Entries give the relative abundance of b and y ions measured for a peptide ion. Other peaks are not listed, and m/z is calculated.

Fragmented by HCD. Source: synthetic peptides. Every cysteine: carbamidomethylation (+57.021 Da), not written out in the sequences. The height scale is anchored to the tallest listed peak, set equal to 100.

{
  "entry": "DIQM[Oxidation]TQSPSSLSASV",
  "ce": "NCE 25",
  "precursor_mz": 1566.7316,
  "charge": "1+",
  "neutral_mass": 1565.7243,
  "mz": [747.388, 820.351, 834.420, 1204.551, 962.479, 1091.467, 733.319, 605.260, 1063.527, 1362.621, 1291.583, 504.212, 1004.435, 1338.621, 1210.562],
  "intensity": [100.0, 52.0, 44.0, 24.0, 13.0, 13.0, 11.0, 10.0, 10.0, 10.0, 9.0, 8.0, 8.0, 7.0, 6.0],
  "label": ["y8", "b7", "y9", "b11", "y10", "b10", "b6", "b5", "y11", "b13", "b12", "b4", "b9", "y13", "y12"]
}

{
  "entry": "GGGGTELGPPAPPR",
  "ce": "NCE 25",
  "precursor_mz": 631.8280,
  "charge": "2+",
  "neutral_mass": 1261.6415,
  "mz": [691.389, 634.367, 369.224, 804.473, 894.432, 933.515, 572.267, 629.289, 459.183, 330.141, 537.314, 272.172, 1034.563, 175.119, 440.262, 229.093, 517.785, 574.807, 991.484, 546.296, 603.317, 726.342],
  "intensity": [100.0, 77.0, 53.0, 34.0, 21.0, 18.0, 17.0, 17.0, 8.0, 6.0, 6.0, 4.0, 4.0, 3.0, 3.0, 2.0, 2.0, 2.0, 2.0, 1.0, 1.0, 1.0],
  "label": ["y7", "y6", "y3", "y8", "b11", "y9", "b7", "b8", "b6", "b5", "y5", "y2", "y10", "y1", "y4", "b4", "y10^2", "y12^2", "b12", "y11^2", "y13^2", "b9"]
}

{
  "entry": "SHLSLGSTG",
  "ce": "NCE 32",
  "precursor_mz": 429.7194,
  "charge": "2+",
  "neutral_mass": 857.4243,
  "mz": [225.098, 338.182, 177.087, 425.214, 595.320, 538.298, 682.352, 771.400],
  "intensity": [100.0, 59.0, 53.0, 40.0, 30.0, 12.0, 10.0, 2.0],
  "label": ["b2", "b3", "y2", "b4", "b6", "b5", "b7", "y8"]
}

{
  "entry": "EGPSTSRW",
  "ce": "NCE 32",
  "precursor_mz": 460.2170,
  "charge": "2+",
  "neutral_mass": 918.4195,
  "mz": [636.310, 549.278, 448.230, 367.185, 733.363, 790.384, 205.097, 361.198, 358.172, 715.337, 187.071, 395.696],
  "intensity": [100.0, 70.0, 58.0, 49.0, 21.0, 10.0, 7.0, 6.0, 4.0, 4.0, 3.0, 1.0],
  "label": ["y5", "y4", "y3", "y6^2", "y6", "y7", "y1", "y2", "b7^2", "b7", "b2", "y7^2"]
}

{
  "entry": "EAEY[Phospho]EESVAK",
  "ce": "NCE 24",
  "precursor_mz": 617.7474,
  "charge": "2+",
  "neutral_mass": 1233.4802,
  "mz": [517.708, 905.365, 218.150, 662.336, 404.250, 533.293, 553.226, 1034.408, 147.113, 201.087, 317.218, 330.130, 573.159, 702.202, 1105.445],
  "intensity": [100.0, 43.0, 36.0, 32.0, 25.0, 21.0, 16.0, 15.0, 12.0, 9.0, 9.0, 3.0, 1.0, 1.0, 1.0],
  "label": ["y8^2", "y7", "y2", "y6", "y4", "y5", "y9^2", "y8", "y1", "b2", "y3", "b3", "b4", "b5", "y9"]
}

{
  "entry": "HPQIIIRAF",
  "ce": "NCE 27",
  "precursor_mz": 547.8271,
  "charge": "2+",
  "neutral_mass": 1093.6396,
  "mz": [479.298, 957.588, 860.535, 235.119, 732.477, 619.393, 166.086, 465.288, 506.309, 237.123, 393.224, 476.262, 429.769, 589.346, 363.178],
  "intensity": [100.0, 49.0, 45.0, 42.0, 29.0, 12.0, 9.0, 7.0, 5.0, 3.0, 3.0, 3.0, 2.0, 2.0, 1.0],
  "label": ["y8^2", "y8", "y7", "b2", "y6", "y5", "y1", "b8^2", "y4", "y2", "y3", "b4", "b7^2", "b5", "b3"]
}

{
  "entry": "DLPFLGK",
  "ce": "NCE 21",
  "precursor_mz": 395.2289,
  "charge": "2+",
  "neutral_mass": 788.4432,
  "mz": [561.340, 281.173, 229.118, 317.218, 464.287, 204.134],
  "intensity": [100.0, 49.0, 22.0, 6.0, 5.0, 3.0],
  "label": ["y5", "y5^2", "b2", "y3", "y4", "y2"]
}